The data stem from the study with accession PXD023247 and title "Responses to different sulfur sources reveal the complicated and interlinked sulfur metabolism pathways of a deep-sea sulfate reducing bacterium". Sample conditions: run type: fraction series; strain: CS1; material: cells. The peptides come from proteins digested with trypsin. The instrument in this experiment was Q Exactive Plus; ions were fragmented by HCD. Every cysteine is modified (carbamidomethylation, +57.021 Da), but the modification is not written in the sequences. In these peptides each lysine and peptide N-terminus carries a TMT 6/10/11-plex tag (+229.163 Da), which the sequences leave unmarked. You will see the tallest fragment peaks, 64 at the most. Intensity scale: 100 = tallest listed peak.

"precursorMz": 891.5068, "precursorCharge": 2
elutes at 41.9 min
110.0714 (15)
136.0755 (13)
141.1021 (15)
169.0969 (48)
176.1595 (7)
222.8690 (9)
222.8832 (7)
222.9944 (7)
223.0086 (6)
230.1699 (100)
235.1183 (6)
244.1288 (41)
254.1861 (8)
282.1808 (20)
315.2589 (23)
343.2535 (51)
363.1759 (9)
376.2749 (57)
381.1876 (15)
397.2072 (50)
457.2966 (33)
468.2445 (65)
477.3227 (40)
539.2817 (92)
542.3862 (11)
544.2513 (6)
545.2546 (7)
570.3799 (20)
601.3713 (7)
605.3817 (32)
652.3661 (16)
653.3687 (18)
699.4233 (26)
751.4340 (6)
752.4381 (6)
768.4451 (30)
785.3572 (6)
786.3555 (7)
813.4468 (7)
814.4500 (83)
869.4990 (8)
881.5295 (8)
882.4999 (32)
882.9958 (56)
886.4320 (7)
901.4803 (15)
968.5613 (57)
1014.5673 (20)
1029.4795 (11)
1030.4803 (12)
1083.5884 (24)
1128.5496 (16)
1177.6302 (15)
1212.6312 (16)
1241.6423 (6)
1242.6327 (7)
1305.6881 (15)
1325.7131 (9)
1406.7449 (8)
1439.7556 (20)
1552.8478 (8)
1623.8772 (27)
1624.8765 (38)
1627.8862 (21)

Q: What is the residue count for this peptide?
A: Peptide length = 11 residues.

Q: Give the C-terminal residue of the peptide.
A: Lysine (K).

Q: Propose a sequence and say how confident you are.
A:
1) LNLEDSLYQTK (prob. 0.99)

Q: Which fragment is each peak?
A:
- 136.0755: Y immonium
- 230.1699: whole tag
- 315.2589: a1
- 343.2535: b1
- 376.2749: y1
- 457.2966: b2
- 477.3227: y2
- 542.3862: a3
- 570.3799: b3
- 605.3817: y3
- 699.4233: b4
- 768.4451: y4
- 814.4500: b5
- 881.5295: y5
- 882.4999: p-H2O 2+
- 882.9958: p-NH3 2+
- 901.4803: b6
- 968.5613: y6
- 1014.5673: b7
- 1083.5884: y7
- 1177.6302: b8
- 1212.6312: y8
- 1305.6881: b9
- 1325.7131: y9
- 1406.7449: b10
- 1439.7556: y10

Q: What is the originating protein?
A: Insulinase family protein (E8L03_07705, A0ABX6NDZ7), residues 376 to 386; number of other genes with the same peptide: 1.

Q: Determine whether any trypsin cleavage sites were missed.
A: None were missed.